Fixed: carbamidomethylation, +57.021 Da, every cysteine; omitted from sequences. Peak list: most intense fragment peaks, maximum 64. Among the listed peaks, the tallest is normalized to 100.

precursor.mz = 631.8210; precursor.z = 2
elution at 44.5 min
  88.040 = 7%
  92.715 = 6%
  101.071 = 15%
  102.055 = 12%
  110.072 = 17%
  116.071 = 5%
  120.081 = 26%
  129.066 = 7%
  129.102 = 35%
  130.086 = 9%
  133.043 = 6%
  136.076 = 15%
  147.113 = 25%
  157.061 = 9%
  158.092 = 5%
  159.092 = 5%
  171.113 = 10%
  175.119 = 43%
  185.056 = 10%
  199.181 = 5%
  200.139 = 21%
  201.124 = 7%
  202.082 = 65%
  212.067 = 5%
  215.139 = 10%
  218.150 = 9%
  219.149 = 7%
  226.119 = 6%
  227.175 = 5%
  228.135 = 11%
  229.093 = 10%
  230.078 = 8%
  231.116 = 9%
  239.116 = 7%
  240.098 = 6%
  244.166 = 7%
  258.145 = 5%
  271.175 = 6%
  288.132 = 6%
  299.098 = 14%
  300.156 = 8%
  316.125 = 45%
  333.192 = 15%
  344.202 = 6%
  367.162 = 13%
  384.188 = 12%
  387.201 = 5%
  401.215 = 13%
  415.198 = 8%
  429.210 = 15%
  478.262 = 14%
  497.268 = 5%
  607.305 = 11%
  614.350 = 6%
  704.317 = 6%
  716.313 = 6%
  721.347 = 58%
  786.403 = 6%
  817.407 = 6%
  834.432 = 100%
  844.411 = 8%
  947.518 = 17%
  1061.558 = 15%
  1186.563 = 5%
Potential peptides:
1. SNNIINETTTR (very high, 99%)
Modifications: none; Formula: C50H87N17O21; Calculated mass: 1261.6262 Da; Precursor error: +1.0 ppm; Explained intensity: 57%; Order taken from the database: S1-N2
Fragment matches:
834.432 → y7
202.082 → b2
721.347 → y6
316.125 → b3
175.119 → y1
200.139 → int. NI-CO
947.518 → y8
429.210 → b4
1061.558 → y9
478.262 → y4
299.098 → b3-NH3
401.215 → a4
102.055 → imm(E)
607.305 → y5
228.135 → int. NI
229.093 → int. NN
185.056 → b2-NH3
288.132 → a3
704.317 → y6-NH3
817.407 → y7-NH3
158.092 → y1-NH3
227.175 → int. II
199.181 → int. II-CO

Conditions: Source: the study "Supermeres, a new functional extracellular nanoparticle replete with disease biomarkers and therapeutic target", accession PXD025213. The sample was prepared from Homo sapiens. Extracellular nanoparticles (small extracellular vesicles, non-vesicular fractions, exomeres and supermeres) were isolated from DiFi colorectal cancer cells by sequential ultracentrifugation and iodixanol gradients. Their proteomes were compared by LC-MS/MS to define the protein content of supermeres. The proteins were cleaved with trypsin. Spectra were acquired by HCD fragmentation; the instrument was Q Exactive Plus.